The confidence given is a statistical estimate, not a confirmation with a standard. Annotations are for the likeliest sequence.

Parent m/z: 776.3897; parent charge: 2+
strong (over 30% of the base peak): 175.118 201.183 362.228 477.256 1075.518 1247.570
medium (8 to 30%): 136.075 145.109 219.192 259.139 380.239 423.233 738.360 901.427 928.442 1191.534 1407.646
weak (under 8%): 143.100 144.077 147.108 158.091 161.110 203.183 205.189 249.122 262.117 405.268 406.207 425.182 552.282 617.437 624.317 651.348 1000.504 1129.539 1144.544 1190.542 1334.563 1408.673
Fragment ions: 175.118: y1 +R, 423.233: y3 +FT, 552.282: y4 +E, 651.348: y5 +V, 928.442: y7 +NY, 1075.518: y8 +F, 1190.542: y9 +N[Deamidated], 362.228: b1 +[iTRAQ8plex]-G, 477.256: b2 +N[Deamidated], 624.317: b3 +F, 738.360: b4 +N, 901.427: b5 +Y, 1000.504: b6 +V, 1129.539: b7 +E, 158.091: y1-NH3, 259.139: y2-NH3, 406.207: y3-NH3, 249.122: int. FT, 262.117: int. FN, 425.182: int. FNY, 136.075: Y immonium
Peptide matches: {"[iTRAQ8plex]-GN[Deamidated]FNYVEFTR": "very strong, 99%"}
Molecular formula: C64[13C]7H102N17[15N]O21; Calculated monoisotopic mass: 1550.7672 Da; Error: -1.5 ppm; Intensity explained: 66%; Bond coverage: 8 of 9; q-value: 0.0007; Neutral mass: 1550.765 Da; Order not shown by the fragments: F8-T9

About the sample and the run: Digested with trypsin. Instrument of acquisition: Q Exactive.